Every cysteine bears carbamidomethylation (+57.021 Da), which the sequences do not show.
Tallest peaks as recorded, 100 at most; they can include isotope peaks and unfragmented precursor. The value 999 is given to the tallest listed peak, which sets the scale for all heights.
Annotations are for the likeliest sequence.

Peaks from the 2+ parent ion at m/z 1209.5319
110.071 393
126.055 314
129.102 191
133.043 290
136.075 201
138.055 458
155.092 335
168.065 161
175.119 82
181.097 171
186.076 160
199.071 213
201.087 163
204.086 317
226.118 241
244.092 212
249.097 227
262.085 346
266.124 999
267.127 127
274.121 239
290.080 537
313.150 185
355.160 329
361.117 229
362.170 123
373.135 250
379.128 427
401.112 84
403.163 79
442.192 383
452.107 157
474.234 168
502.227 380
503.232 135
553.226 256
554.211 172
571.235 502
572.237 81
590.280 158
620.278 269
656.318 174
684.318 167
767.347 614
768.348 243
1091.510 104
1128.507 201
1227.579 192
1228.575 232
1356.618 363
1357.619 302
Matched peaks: 379.128 [y3 +CEA] | 266.124 [b2 +HQ] | 620.278 [b5 +PQE] | 767.347 [b6 +F] | 1128.507 [b9 +PTY] | 1227.579 [b10 +V] | 1356.618 [b11 +E] | 201.087 [y2-H2O] | 361.117 [y3-H2O] | 249.097 [b2-NH3] | 313.150 [int(PTN)] | 355.160 [int(PQE)] | 362.170 [int(PTY)] | 373.135 [int(NEE)] | 403.163 [int(EIC)] | 442.192 [int(EPTN)] | 502.227 [int(PQEF)] | 571.235 [int(PTNEE)] | 590.280 [int(PTYVE)] | 684.318 [int(PTNEEI)] | 110.071 [H immonium] | 133.043 [C(cam) immonium] | 136.075 [Y immonium] | 267.127 [b2+i] | 503.232 [int(PQEF)+i] | 572.237 [int(PTNEE)+i] | 768.348 [b6+i] | 1228.575 [b10+i] | 1357.619 [b11+i]
Potential peptides:
- HQPQEFPTYVEPTNEEICEA (fairly high, 90%)
PTMs: only the fixed ones
Formula: C105H152N26O38S
Theoretical neutral mass: 2417.0482 Da
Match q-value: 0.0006
Neutral mass: 2417.049 Da
Specificity: one end was not made by the enzyme

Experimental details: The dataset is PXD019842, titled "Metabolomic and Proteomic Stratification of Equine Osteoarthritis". Source organism: Equus caballus. Sample conditions: material: synovial fluid; extract: ProteoMiner depleted. Peptides were produced with trypsin as the protease. For these measurements the instrument was Q Exactive.